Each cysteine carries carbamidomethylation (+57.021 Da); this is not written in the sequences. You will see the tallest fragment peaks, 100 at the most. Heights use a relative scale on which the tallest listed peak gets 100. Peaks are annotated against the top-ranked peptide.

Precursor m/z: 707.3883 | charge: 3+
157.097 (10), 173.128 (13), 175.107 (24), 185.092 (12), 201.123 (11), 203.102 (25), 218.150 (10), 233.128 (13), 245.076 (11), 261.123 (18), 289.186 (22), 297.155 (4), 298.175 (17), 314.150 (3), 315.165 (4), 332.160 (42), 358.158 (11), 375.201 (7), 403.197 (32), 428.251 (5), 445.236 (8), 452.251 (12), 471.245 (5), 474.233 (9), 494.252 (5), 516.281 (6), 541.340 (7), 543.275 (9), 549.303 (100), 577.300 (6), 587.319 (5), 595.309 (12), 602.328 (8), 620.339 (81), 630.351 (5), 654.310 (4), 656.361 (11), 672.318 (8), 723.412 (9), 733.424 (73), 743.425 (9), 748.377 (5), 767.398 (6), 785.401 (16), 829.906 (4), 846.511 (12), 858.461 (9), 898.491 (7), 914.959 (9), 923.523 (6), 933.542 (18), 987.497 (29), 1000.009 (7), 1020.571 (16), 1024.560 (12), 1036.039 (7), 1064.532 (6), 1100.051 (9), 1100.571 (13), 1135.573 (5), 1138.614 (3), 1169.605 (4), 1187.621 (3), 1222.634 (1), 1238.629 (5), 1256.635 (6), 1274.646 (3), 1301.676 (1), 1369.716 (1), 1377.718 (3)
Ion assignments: y2+ +AK 218.150, y3+ +A 289.186, y4+ +Y 452.251, y5+ +P 549.303, y6+ +A 620.339, y7+ +I 733.424, y8+ +L 846.511, y9+ +S 933.542, y10+ +S 1020.571, y13+ +DEL 1377.718, y17+++ 602.328, b2+ +TT 203.102, b4+ +LE 445.236, b6+ +GK 630.351, b7+ +I 743.425, b8+ +D 858.461, b9+ +E 987.497, b9++ 494.252, b10+ +L 1100.571, b11+ +S 1187.621, b12+ +S 1274.646, y2-NH3+ 201.123, b2-H2O+ 185.092, b3-H2O+ 298.175, b11-H2O+ 1169.605, b12-H2O+ 1256.635, b13-H2O+ 1369.716, a2+ 175.107, internal-PY-CO 233.128, internal-DE 245.076, internal-PY 261.123, internal-EGK-H2O 297.155, internal-EGK 315.165, internal-APY 332.160, internal-IDE 358.158, internal-APYA 403.197, internal-LEGK 428.251, internal-IDEL 471.245
Proposed peptide: TTLEGKIDELSSLIAPYAAK (0.99)
Elemental formula: C95H158N22O32; Theoretical neutral mass: 2119.1413 Da; Error: +0.9 ppm; Cleavages seen: 16 of 19; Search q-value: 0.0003; Measured neutral mass: 2119.143 Da; Residues the ladder does not order: G5-K6, A19-K20

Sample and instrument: Species sampled: Salmo salar. Recorded for this sample: material: blood plasma. Enzymatic digestion was performed using trypsin. The mass spectrometer used for acquisition was Q Exactive.